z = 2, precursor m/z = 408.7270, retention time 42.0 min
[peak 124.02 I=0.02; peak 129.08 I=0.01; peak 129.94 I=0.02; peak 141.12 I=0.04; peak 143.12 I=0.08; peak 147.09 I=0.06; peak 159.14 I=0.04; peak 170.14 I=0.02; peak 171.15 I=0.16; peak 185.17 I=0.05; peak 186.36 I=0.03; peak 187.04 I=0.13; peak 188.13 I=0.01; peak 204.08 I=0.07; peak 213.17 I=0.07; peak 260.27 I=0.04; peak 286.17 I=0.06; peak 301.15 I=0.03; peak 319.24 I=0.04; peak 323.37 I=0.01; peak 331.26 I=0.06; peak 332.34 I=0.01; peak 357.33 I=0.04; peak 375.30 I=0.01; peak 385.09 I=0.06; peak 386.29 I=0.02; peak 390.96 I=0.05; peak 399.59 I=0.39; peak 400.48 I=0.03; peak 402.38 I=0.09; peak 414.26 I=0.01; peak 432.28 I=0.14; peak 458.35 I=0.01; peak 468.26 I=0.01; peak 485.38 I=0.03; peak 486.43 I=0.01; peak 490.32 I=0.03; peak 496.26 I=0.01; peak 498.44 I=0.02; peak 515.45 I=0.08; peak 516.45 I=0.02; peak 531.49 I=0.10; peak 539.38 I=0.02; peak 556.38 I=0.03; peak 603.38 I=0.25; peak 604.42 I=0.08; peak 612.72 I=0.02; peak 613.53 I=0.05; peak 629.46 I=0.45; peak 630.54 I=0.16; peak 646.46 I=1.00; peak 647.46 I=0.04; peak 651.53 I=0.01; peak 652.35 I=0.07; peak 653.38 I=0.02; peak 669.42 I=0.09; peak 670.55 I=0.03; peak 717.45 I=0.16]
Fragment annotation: [(143.12, "a2"), (147.09, "y1"), (171.15, "b2"), (187.04, "y2-NH3"), (204.08, "y2"), (286.17, "b3"), (301.15, "y3-H2O"), (319.24, "y3"), (385.09, "b4"), (399.59, "parent-H2O^2"), (432.28, "y4"), (498.44, "b5"), (531.49, "y5"), (613.53, "b6"), (646.46, "y6"), (647.46, "y6 13C"), (652.35, "b7-H2O"), (653.38, "b7-H2O 13C"), (717.45, "y7")]
ID: VADVLDGK, very strong
Elemental formula: C35H61N9O13
Intensity explained: 57%
Cleavages seen: 7 of 7
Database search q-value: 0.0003
Source protein: Large ribosomal subunit protein bL9 (rplI, B5ZWC6)
Position in protein: 68-75
Protein's organism: Rhizobium leguminosarum
Residues the ladder does not order: none

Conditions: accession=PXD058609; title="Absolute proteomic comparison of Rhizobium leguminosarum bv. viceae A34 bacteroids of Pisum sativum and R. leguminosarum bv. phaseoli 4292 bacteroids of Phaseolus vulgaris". Bacteroid proteomes of near isogenic Rhizobium leguminosarum strains were compared between pea nodules (bv. viciae A34) and common bean nodules (bv. phaseoli 4292). Absolute protein abundance was measured with a Hi3 spike-in standard, using three biological replicates each run three times. The sample: material: root nodule bacteroids. Digestion: trypsin. The instrument in this experiment was LTQ Orbitrap; ions were fragmented by CID. Fragment m/z values are accurate only to about 0.5.